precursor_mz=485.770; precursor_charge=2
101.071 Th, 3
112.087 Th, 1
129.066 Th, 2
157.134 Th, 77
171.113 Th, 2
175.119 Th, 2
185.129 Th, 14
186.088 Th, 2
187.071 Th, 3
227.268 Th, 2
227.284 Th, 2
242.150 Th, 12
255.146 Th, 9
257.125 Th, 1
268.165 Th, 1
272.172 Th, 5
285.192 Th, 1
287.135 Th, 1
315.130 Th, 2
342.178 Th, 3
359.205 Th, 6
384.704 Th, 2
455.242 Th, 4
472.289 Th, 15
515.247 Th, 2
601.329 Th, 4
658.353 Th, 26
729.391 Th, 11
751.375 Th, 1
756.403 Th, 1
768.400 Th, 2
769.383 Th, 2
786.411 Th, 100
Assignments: y1 +R = 175.119, y2 +P = 272.172, y3 +S = 359.205, y4 +L = 472.289, y5 +E = 601.329, y6 +G = 658.353, y7 +A = 729.391, y8 +G = 786.411, b2 +AI = 185.129, b3 +G = 242.150, y2-NH3 = 255.146, y3-NH3 = 342.178, y8-H2O = 768.400, y8-NH3 = 769.383, y8-H2O++ = 384.704, a2 = 157.134, int. GA-CO = 101.071, int. GA = 129.066, int. IG = 171.113, int. GAG = 186.088, int. GE = 187.071, int. GAGE = 315.130, R-NH3 immonium = 112.087
Candidates:
1. AIGAGELSPR, probability 99%
Modifications: none | Chemical formula: C41H71N13O14 | Matched intensity: 95% | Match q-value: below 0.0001

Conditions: The proteins underwent trypsin digestion. Precursor fragmentation: HCD.